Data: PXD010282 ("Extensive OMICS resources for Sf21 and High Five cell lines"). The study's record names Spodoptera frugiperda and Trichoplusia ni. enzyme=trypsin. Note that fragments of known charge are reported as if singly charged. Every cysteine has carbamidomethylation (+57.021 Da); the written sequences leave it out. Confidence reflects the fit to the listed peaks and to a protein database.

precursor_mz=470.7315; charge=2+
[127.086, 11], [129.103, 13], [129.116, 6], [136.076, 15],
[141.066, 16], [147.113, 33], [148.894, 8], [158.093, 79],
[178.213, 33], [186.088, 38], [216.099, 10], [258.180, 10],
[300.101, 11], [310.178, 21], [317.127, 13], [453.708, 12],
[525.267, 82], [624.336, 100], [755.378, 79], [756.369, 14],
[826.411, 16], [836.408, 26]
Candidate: NAMVSQYK
Match confidence: 0.99
Molecular formula: C40H65N11O13S
Monoisotopic mass: 939.4484 Da
Backbone bonds with an ion: 6 of 7
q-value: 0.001
Observed mass: 939.448 Da
Fragment assignments:
[127.086, 11] n/a, [129.103, 13] y1-H2O, [129.116, 6] n/a, [136.076, 15] immonium Y,
[141.066, 16] n/a, [147.113, 33] y1, [148.894, 8] n/a, [158.093, 79] a2,
[178.213, 33] n/a, [186.088, 38] b2, [216.099, 10] internal SQ, [258.180, 10] n/a,
[300.101, 11] b3-NH3, [310.178, 21] y2, [317.127, 13] b3, [453.708, 12] n/a,
[525.267, 82] y4, [624.336, 100] y5, [755.378, 79] y6, [756.369, 14] n/a,
[826.411, 16] y7, [836.408, 26] n/a